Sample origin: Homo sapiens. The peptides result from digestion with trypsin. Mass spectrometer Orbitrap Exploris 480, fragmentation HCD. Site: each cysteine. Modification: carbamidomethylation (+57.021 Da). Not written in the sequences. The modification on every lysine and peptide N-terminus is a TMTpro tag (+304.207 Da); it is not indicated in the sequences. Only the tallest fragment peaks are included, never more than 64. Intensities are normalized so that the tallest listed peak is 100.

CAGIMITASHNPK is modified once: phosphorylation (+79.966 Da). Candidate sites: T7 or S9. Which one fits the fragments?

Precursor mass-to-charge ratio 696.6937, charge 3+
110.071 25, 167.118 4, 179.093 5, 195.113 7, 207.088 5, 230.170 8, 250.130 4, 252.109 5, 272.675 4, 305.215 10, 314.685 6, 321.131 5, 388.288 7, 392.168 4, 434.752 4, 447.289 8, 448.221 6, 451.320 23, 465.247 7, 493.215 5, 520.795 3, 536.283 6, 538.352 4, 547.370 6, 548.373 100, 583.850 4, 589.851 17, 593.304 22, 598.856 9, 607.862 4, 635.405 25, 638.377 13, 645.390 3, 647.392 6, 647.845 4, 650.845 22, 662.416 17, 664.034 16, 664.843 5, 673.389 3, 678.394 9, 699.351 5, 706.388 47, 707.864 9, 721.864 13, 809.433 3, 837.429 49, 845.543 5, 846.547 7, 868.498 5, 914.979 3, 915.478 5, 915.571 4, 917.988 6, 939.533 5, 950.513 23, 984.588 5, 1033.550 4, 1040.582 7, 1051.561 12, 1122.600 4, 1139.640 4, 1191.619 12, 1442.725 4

CAGIMITAS(ph)HNPK, with S9 as the site. A fit to b7 at 1051.561 and b8 at 1122.600 is obtained with S9 and not with T7.

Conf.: near certain, 99%
Annotated peaks:
y1	451.32
y2	548.37
y3	662.42
b1	465.25
b2	536.28
b3	593.30
b4	706.39
b5	837.43
b6	950.51
b7	1051.56
b8	1122.60
y3-NH3	645.39
y5-H3PO4	868.50
y5-H3PO4²⁺	434.75
y6-H3PO4	939.53
y7-H3PO4	1040.58
y7-H3PO4²⁺	520.80
b7-H2O	1033.55
b9-H3PO4	1191.62
b10-H3PO4²⁺	664.84
b11-H3PO4	1442.73
b11-H3PO4²⁺	721.86
a4	678.39
a5	809.43
precursor-H3PO4³⁺	664.03
int. HN	252.11
H immonium	110.07
cleaved tag	305.22